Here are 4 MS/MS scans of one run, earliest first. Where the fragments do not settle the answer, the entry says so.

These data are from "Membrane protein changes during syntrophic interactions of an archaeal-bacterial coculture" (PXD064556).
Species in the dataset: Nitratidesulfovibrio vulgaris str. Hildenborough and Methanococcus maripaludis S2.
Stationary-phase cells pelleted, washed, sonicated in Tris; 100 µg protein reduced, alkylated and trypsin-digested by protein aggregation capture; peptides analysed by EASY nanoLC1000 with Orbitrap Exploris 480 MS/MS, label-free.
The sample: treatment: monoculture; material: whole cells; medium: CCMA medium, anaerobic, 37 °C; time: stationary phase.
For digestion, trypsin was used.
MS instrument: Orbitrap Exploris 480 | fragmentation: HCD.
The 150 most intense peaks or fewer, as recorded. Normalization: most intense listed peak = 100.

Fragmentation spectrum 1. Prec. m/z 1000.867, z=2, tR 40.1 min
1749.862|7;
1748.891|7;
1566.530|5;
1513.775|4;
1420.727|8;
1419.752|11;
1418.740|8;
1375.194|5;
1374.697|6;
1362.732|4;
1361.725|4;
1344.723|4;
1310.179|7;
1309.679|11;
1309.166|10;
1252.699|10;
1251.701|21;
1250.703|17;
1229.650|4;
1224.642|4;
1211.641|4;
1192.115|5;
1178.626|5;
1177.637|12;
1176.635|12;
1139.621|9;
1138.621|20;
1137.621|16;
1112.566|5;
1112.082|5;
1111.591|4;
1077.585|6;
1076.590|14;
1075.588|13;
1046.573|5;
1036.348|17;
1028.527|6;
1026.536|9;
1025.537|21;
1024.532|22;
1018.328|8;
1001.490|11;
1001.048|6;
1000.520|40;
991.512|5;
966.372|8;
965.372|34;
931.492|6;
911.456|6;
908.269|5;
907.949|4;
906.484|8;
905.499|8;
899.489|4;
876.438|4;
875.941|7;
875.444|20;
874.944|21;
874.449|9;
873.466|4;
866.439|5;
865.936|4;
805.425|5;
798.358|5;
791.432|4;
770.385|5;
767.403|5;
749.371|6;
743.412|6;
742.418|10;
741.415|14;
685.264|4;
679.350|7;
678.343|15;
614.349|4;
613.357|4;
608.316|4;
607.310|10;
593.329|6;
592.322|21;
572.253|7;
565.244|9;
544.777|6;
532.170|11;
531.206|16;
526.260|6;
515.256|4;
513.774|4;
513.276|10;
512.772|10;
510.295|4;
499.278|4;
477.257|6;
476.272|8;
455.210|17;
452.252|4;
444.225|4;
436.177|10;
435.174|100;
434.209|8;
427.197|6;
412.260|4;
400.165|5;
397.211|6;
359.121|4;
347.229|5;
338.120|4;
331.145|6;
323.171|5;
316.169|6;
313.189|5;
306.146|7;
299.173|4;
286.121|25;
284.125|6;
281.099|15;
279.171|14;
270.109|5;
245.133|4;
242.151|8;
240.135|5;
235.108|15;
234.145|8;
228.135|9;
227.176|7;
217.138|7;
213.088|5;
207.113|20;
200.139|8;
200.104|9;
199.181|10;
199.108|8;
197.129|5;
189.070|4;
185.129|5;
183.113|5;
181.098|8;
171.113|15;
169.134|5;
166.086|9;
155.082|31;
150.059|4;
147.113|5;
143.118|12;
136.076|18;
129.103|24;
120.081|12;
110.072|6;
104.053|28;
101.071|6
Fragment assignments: y(1) 150.059; y(2) 281.099; y(3) 338.120; y(4) 435.174; y(10) 965.372; b(11) 1036.348; a(2) 101.071; imm. M 104.053; y(4) isotope 436.177; y(10) isotope 966.372
Peptide: GAPDMGDM(+15.99)GGMPGMGGMPGMM
Match probability: 0.25
Other possibilities: GAPDMGDMGGM(+15.99)PGMGGMPGMM [0.20]; GAPDM(+15.99)GDMGGMPGMGGMPGMM [0.20]
Measured neutral mass: 1999.719 Da

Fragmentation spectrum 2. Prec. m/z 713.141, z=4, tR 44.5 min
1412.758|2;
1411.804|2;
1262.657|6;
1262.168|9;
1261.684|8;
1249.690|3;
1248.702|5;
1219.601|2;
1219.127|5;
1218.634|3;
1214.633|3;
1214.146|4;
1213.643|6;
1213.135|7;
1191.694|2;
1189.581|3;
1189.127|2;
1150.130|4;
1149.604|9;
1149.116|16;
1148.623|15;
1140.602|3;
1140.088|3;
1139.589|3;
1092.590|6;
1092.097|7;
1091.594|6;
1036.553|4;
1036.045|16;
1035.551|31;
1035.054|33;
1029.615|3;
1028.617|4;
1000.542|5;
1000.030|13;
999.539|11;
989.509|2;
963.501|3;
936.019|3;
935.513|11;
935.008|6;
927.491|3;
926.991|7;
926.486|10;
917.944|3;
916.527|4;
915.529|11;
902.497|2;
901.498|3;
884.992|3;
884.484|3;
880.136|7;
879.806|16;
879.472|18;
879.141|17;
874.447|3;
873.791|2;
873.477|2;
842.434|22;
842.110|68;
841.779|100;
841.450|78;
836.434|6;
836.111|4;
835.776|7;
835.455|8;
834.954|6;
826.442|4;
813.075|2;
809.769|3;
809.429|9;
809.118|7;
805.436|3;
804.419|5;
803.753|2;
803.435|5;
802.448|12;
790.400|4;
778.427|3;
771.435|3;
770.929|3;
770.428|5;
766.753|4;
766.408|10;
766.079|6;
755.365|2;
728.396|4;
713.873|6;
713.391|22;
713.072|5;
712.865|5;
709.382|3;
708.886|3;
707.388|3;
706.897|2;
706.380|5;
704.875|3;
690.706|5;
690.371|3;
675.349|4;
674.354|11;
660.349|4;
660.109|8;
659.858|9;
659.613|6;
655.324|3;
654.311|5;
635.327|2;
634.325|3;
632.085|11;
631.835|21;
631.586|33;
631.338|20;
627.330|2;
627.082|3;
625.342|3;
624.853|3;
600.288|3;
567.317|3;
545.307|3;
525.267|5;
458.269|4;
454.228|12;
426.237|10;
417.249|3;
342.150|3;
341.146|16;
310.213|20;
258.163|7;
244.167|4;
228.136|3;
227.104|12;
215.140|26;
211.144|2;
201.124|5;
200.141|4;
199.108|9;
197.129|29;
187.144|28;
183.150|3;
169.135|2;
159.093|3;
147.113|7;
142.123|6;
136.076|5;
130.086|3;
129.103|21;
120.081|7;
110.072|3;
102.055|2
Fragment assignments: y(1) 147.113; y(4) 417.249; y(5) 545.307; y(6) 674.354; y(7) 802.448; y(8) 915.529; y(8)^2+ 458.269; y(9) 1028.617; y(10) 1191.694; y(11) 1248.702; y(11)^2+ 624.853; y(12)^2+ 706.380; y(13)^2+ 770.428; y(14)^2+ 834.954; y(15)^2+ 884.484; y(16)^2+ 935.008; y(17)^2+ 999.539; y(18)^2+ 1035.054; y(18)^3+ 690.371; y(19)^2+ 1091.594; y(20)^2+ 1148.623; y(20)^3+ 766.079; y(21)^2+ 1213.135; y(22)^2+ 1261.684; y(22)^3+ 841.450; y(22)^4+ 631.338; y(23)^3+ 879.141; b(2) 215.140; y(1)-H2O 129.103; y(1)-NH3 130.086; y(14)-NH3^2+ 826.442; y(16)-NH3^2+ 926.486; y(20)-H2O^2+ 1139.589; b(2)-H2O 197.129; b(3)-H2O 310.213; b(8)-NH3 835.455; b(9)-H2O 963.501; a(2) 187.144; precursor-NH3^4+ 708.886; int LP-CO 183.150; int PE-CO 199.108; int NI-CO 200.141; int TV 201.124; int LP 211.144; int PE 227.104; int NI 228.136; int PEN 341.146; int LPEN 454.228; int PENIA 525.267; int PENIAE 654.311; imm. E 102.055; imm. Y 136.076; int PEN isotope 342.150; y(22)^4+ isotope 631.586; y(22)^4+ 2nd isotope 631.835; y(22)^4+ 3rd isotope 632.085; y(18)^3+ isotope 690.706; y(20)^3+ isotope 766.408; y(13)^2+ isotope 770.929; y(13)^2+ 2nd isotope 771.435; y(22)^3+ isotope 841.779; y(22)^3+ 2nd isotope 842.110; y(23)^3+ isotope 879.472; y(23)^3+ 2nd isotope 879.806; y(23)^3+ 3rd isotope 880.136; y(15)^2+ isotope 884.992; y(8) isotope 916.527; y(16)-NH3^2+ isotope 926.991; y(16)-NH3^2+ 2nd isotope 927.491; y(16)^2+ isotope 935.513; y(16)^2+ 2nd isotope 936.019; y(9) isotope 1029.615; y(18)^2+ isotope 1035.551; y(18)^2+ 2nd isotope 1036.045; y(18)^2+ 3rd isotope 1036.553; y(19)^2+ isotope 1092.097; y(19)^2+ 2nd isotope 1092.590; y(20)-H2O^2+ isotope 1140.088; y(20)^2+ isotope 1149.116; y(21)^2+ isotope 1213.643; y(21)^2+ 2nd isotope 1214.146
Peptide: ITLPENIAETVEKYGYIIKEQGNVK
Match probability: 0.99
Share of listed intensity explained: 75%; Bonds covered: 21 of 24; From protein: Isoleucine--tRNA ligase (ileS, Q6LX78); Measured neutral mass: 2848.535 Da

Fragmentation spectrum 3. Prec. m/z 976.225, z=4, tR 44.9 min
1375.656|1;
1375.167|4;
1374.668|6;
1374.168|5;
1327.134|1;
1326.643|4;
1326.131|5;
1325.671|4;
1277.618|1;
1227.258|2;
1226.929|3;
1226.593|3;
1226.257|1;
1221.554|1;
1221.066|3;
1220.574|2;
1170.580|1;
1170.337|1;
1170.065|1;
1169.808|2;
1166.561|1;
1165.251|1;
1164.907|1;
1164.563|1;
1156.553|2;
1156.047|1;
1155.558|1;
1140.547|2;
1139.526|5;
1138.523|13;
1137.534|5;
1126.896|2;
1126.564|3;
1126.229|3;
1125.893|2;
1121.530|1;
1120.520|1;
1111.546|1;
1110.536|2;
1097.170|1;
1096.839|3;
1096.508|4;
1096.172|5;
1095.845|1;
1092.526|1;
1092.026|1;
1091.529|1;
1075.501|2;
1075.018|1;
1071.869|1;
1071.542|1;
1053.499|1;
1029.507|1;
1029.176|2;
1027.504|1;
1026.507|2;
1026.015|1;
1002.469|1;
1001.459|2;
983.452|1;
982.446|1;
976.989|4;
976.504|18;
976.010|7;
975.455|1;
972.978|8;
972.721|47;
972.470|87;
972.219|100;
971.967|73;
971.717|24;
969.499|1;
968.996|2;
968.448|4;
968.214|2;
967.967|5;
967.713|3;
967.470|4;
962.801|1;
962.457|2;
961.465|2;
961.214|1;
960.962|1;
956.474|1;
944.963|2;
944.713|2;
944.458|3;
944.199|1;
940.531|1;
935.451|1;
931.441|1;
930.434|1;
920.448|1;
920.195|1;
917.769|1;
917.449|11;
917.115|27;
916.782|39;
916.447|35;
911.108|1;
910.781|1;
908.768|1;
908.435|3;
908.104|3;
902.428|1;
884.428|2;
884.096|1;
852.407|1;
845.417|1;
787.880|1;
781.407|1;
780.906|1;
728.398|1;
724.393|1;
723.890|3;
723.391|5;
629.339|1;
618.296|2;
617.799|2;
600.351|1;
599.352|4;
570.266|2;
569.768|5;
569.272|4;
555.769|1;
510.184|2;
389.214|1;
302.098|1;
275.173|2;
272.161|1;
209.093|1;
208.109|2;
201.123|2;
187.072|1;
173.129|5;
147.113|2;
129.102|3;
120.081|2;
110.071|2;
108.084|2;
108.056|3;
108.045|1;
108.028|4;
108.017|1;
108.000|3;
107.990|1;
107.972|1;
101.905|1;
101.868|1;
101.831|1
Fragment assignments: y(1) 147.113; y(3) 275.173; y(4) 389.214; y(6) 599.352; y(7) 728.398; y(13)^2+ 723.391; y(14)^2+ 780.906; y(18)^2+ 1026.015; y(19)^2+ 1091.529; y(21)^2+ 1220.574; y(23)^3+ 884.096; y(24)^2+ 1374.168; y(24)^3+ 916.447; y(28)^3+ 1071.542; y(29)^3+ 1125.893; y(32)^3+ 1226.257; y(1)-H2O 129.102; y(2)-NH3 201.123; b(2)-H2O 208.109; b(2)-NH3 209.093; b(5)-NH3 510.184; b(9)-NH3 1001.459; b(10)-H2O 1137.534; b(10)-NH3 1138.523; b(10)-H2O^2+ 569.272; b(10)-NH3^2+ 569.768; b(11)-H2O^2+ 617.799; b(14)-NH3^2+ 787.880; b(15)-NH3^2+ 852.407; precursor-H2O^4+ 971.717; precursor-NH3^4+ 971.967; int GE 187.072; int GED 302.098; imm. H 110.071; imm. F 120.081; b(10)-NH3^2+ isotope 570.266; y(6) isotope 600.351; b(11)-H2O^2+ isotope 618.296; y(13)^2+ isotope 723.890; y(13)^2+ 2nd isotope 724.393; y(14)^2+ isotope 781.407; y(23)^3+ isotope 884.428; y(24)^3+ isotope 916.782; y(24)^3+ 2nd isotope 917.115; y(24)^3+ 3rd isotope 917.449; precursor-NH3^4+ isotope 972.219; precursor-NH3^4+ 2nd isotope 972.470; precursor-NH3^4+ 3rd isotope 972.721; b(9)-NH3 isotope 1002.469; y(28)^3+ isotope 1071.869; y(19)^2+ isotope 1092.026; y(19)^2+ 2nd isotope 1092.526; y(29)^3+ isotope 1126.229; y(29)^3+ 2nd isotope 1126.564; y(29)^3+ 3rd isotope 1126.896; b(10)-NH3 isotope 1139.526; y(21)^2+ isotope 1221.066; y(32)^3+ isotope 1226.593; y(32)^3+ 2nd isotope 1226.929; y(32)^3+ 3rd isotope 1227.258; y(24)^2+ isotope 1374.668; y(24)^2+ 2nd isotope 1375.167
Peptide: QPGEDYKTVHPPLEEMDFVEDYARDLVEPLNGAK
Match probability: 0.90
Share of listed intensity explained: 75%; Bonds covered: 15 of 33; From protein: Methyl-coenzyme M reductase subunit gamma (mcrG, Q6LWZ6); Measured neutral mass: 3900.871 Da

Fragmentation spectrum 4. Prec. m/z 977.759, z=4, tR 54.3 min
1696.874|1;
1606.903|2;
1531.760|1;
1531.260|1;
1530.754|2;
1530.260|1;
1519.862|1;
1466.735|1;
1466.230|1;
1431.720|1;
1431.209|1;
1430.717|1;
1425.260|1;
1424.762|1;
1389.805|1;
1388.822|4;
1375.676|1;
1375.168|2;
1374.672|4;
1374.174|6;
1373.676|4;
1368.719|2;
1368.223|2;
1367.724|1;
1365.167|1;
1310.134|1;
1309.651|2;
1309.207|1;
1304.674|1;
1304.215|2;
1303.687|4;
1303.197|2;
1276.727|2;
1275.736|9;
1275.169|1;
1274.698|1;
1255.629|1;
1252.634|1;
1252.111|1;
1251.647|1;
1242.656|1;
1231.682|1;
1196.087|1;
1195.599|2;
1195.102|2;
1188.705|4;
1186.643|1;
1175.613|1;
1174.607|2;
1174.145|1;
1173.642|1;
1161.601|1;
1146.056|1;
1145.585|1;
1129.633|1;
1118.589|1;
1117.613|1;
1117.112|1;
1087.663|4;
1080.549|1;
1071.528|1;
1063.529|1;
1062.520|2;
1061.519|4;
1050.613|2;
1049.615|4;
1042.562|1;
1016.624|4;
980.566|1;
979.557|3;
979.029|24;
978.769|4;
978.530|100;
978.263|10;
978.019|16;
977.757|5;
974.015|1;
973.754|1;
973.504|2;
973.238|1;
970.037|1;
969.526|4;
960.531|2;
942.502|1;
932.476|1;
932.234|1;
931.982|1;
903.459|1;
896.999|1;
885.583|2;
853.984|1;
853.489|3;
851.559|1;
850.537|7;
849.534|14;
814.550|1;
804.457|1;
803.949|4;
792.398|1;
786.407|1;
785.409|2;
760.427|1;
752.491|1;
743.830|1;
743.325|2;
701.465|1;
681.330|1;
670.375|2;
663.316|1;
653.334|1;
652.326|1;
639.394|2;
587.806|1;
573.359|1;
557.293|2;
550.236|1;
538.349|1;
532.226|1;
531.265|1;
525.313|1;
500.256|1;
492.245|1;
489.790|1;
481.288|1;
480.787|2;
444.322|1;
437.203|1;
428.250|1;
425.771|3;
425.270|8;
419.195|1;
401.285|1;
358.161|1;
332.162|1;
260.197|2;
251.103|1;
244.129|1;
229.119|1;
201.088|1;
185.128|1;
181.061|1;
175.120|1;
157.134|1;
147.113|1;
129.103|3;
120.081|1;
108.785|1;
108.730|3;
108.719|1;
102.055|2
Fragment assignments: y(1) 175.120; y(3) 401.285; y(4) 538.349; y(5) 639.394; y(6) 752.491; y(7) 849.534; y(7)^2+ 425.270; y(8)^2+ 489.790; y(9) 1049.615; y(9)^2+ 525.313; y(13) 1519.862; y(13)^2+ 760.427; y(19)^2+ 1117.112; y(20)^2+ 1173.642; y(22)^2+ 1274.698; y(23)^2+ 1303.197; y(24)^2+ 1367.724; b(2) 185.128; b(4) 428.250; b(5) 557.293; b(6) 670.375; b(7) 785.409; b(8) 932.476; b(9) 1061.519; b(9)^2+ 531.265; b(10) 1174.607; b(10)^2+ 587.806; b(11)^2+ 652.326; b(21)^2+ 1195.102; b(22)^2+ 1251.647; b(24)^2+ 1373.676; b(27)^2+ 1530.260; y(8)-H2O^2+ 480.787; b(22)-H2O^2+ 1242.656; a(2) 157.134; precursor-NH3^4+ 973.504; int EID 358.161; imm. E 102.055; imm. F 120.081; y(7)^2+ isotope 425.771; y(8)-H2O^2+ isotope 481.288; b(7) isotope 786.407; y(7) isotope 850.537; precursor-NH3^4+ isotope 973.754; y(9) isotope 1050.613; b(9) isotope 1062.520; b(9) 2nd isotope 1063.529; y(19)^2+ isotope 1117.613; y(20)^2+ isotope 1174.145; b(10) isotope 1175.613; b(21)^2+ isotope 1195.599; y(24)^2+ isotope 1368.223; y(24)^2+ 2nd isotope 1368.719; b(24)^2+ isotope 1374.174; b(24)^2+ 2nd isotope 1374.672; b(24)^2+ 3rd isotope 1375.168; b(27)^2+ isotope 1530.754; b(27)^2+ 2nd isotope 1531.260; b(27)^2+ 3rd isotope 1531.760
Peptide: ALDKEIDFEIEGSDIELDRTVLDELAEPLTHLIR
Match probability: 0.99
Share of listed intensity explained: 30%; Bonds covered: 23 of 33; From protein: Chemotaxis protein CheA (cheA, Q6LYR1); Measured neutral mass: 3907.007 Da